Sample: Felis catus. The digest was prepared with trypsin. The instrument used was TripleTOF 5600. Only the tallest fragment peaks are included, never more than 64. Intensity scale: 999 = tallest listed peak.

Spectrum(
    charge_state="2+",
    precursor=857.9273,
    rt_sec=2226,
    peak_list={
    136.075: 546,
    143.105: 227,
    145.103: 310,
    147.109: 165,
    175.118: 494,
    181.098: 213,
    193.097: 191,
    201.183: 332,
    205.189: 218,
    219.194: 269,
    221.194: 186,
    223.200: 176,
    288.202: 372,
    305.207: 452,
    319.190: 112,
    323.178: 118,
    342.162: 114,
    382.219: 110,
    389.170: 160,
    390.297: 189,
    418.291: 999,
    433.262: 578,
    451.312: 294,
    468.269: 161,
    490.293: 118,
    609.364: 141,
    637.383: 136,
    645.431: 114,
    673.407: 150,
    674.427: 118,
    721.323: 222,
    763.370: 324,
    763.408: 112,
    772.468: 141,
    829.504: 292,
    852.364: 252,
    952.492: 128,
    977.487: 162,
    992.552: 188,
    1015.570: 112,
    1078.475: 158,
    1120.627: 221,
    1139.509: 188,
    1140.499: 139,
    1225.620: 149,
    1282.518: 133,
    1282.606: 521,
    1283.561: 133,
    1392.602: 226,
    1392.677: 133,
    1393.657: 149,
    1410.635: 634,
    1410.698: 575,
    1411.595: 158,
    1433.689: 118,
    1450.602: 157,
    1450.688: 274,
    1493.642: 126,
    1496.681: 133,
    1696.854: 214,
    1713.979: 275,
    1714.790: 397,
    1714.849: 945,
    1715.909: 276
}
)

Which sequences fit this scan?
(+304.21)-QGFWESQMELR, confident

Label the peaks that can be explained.
175.118 → y1 +R
288.202 → y2 +L
763.370 → y6
1282.606 → y10
490.293 → b2 +(+304.21)-QG
952.492 → b5 +FWE
1410.635 → b9-NH3
609.364 → a3
1714.849 → p

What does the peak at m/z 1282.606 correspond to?
m/z 1282.606 is due to y10, that is, the last 10 residues (GFWESQMELR), charge 1+.

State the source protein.
Thromboxane-A synthase (TBXAS1, A0ABI7ZED7), residues 62 to 72.